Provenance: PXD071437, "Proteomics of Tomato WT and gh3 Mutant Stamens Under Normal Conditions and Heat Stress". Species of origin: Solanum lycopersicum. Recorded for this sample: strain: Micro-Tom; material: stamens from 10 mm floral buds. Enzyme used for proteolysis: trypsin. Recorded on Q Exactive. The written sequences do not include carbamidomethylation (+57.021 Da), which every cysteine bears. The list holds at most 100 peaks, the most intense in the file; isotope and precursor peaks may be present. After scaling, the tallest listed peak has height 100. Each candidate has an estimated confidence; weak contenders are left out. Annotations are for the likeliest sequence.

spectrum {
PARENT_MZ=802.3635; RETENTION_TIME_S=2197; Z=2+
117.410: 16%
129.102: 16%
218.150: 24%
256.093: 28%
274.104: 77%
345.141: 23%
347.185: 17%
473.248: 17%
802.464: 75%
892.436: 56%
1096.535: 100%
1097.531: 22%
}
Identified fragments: 218.150: y2; 892.436: y9; 1096.535: y11; 274.104: b3; 345.141: b4; 129.102: y1-H2O; 256.093: b3-H2O; 1097.531: y11 isotope
Match: ASDAYGFASDKASDAK (90%)
Chemical formula: C68H102N18O27 | Monoisotopic mass: 1602.7162 Da | Error: -2.3 ppm | Cleavages seen: 5 of 15 | Measured neutral mass: 1602.712 Da | Residues the ladder does not order: A1-D3, G6-F7, A8-D14, A15-K16